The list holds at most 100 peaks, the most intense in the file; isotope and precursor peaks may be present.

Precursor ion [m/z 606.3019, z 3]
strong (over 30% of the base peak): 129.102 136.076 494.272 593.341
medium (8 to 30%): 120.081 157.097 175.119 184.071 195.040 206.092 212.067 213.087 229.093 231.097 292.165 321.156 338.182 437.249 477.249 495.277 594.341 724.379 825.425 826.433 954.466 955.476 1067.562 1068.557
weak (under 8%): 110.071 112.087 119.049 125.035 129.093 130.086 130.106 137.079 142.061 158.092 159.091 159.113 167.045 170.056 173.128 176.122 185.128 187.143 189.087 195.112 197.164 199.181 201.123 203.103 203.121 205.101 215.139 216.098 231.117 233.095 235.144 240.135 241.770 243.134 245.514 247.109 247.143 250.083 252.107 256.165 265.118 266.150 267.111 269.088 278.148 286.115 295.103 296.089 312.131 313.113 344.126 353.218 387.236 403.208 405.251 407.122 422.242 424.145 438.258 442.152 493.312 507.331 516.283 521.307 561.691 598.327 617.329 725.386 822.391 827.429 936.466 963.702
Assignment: NNTEYKLETMVGVYR (confident, 99%)
Modifications: none
Mass error: +0.7 ppm
Precursor neutral mass: 1815.884 Da
Residues the ladder does not order: T3-Y5
Marked peaks: 494.272 (y4); 593.341 (y5); 129.102 (int(VG-CO)); 136.076 (imm Y); 175.119 (y1); 825.425 (y7); 229.093 (b2); 212.067 (b2-NH3); 321.156 (y2-NH3); 724.379 (y6); 495.277 (y4 M+1); 954.466 (y8); 594.341 (y5 M+1); 1067.562 (y9); 955.476 (y8 M+1); 826.433 (y7 M+1); 157.097 (int(VG)); 338.182 (y2); 292.165 (int(YK)); 1068.557 (y9 M+1); 231.097 (int(TE)); 213.087 (int(TE-H2O)); 437.249 (y3); 477.249 (y4-NH3); 725.386 (y6 M+1); 158.092 (y1-NH3); 203.103 (int(TE-CO)); 598.327 (y10(2+)); 936.466 (y8-H2O); 215.139 (int(LE-CO)); 205.101 (int(TM-CO)); 256.165 (int(VGV)); 312.131 (b3-H2O); 137.079 (imm Y M+1); 233.095 (int(TM)); 203.121 (int(MV-CO)); 405.251 (int(YKL)); 827.429 (y7 M+2); 216.098 (int(NT)); 231.117 (int(MV)); 442.152 (b4-NH3); 243.134 (int(LE)); 313.113 (b3-NH3); 130.106 (int(VG-CO) M+1); 112.087 (imm R-NH3); 176.122 (y1 M+1)

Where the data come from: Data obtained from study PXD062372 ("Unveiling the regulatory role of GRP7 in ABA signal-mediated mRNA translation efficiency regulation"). Species of origin: Arabidopsis thaliana. Experimental condition: material: seedlings, 3 days old; strain: Col-0; genotype: pACTIN2::FLAG-eL18y transgenic; extract: anti-FLAG immunoprecipitate; method: in-gel digest, nanoLC-MS/MS Q Exactive. Proteolysis: trypsin. The fragmentation method was HCD.